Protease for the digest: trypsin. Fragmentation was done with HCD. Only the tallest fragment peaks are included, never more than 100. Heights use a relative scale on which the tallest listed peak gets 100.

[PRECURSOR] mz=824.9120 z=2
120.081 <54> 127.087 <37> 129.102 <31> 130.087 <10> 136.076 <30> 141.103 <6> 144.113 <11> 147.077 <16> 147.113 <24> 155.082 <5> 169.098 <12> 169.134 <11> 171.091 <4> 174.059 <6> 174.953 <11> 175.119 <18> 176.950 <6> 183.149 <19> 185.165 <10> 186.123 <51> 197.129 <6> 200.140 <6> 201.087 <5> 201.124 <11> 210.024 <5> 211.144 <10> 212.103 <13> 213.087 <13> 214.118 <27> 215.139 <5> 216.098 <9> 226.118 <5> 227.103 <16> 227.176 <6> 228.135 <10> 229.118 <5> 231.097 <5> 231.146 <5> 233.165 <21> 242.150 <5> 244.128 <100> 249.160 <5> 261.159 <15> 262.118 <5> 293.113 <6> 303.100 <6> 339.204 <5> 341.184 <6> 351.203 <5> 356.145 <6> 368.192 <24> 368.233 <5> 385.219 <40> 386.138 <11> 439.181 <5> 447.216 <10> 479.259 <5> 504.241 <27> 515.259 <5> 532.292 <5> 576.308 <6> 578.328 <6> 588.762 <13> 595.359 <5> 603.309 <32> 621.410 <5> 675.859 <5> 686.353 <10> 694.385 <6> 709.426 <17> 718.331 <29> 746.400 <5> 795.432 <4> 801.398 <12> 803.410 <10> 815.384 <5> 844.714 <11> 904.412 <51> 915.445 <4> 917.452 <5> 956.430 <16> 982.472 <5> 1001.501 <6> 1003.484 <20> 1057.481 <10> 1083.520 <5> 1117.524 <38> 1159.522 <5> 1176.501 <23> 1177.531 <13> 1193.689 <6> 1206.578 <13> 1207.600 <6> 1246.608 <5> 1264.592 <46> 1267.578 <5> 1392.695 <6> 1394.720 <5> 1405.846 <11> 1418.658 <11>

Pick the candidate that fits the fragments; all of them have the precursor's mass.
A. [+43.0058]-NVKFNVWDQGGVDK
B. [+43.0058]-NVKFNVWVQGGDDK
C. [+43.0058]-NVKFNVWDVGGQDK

C, sequence [+43.0058]-NVKFNVWDVGGQDK. b and y ion matches: 10 for A, 9 for B and 12 for C.

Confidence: very strong, 98%
Labelled peaks: 120.08 imm. F, 129.10 y1-H2O, 130.09 y1-NH3, 147.11 y1, 214.12 int. VGG, 244.13 y2-H2O, 368.19 b3-NH3, 385.22 b3, 447.22 y4, 504.24 y5, 515.26 b4-NH3, 532.29 b4, 603.31 y6, 718.33 y7, 904.41 y8, 1003.48 y9, 1117.52 y10, 1264.59 y11, 1392.70 y12